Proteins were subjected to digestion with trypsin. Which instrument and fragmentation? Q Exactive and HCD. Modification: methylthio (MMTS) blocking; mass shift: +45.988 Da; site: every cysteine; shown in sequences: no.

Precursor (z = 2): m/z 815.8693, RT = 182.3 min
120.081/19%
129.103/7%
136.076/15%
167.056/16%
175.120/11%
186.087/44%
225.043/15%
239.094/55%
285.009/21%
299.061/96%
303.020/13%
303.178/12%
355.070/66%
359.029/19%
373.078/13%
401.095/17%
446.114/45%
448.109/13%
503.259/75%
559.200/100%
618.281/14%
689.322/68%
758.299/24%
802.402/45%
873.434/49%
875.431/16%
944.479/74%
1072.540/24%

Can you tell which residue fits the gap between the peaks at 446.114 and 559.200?
They sit 113.086 apart, and that matches leucine or isoleucine (L/I) (residue mass 113.084).

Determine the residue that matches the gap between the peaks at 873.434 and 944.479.
Delta = 71.045; match: alanine (A) (residue mass 71.037).

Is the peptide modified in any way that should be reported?
Yes: cyclisation to pyroglutamate on the N-terminus.

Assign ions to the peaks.
175.120,y1 +R
303.178,y2 +Q
503.259,y4 +AE
618.281,y5 +D
689.322,y6 +A
802.402,y7 +I
873.434,y8 +A
944.479,y9 +A
1072.540,y10 +Q
446.114,b4
559.200,b5 +L
758.299,b7 +QA
186.087,AN internal

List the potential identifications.
(pyro)-QCANLQAAIADAEQR
Conf.: 0.99

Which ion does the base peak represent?
Identity of m/z 559.200: b5 - the first 5 residues (QCANL), charge 1+.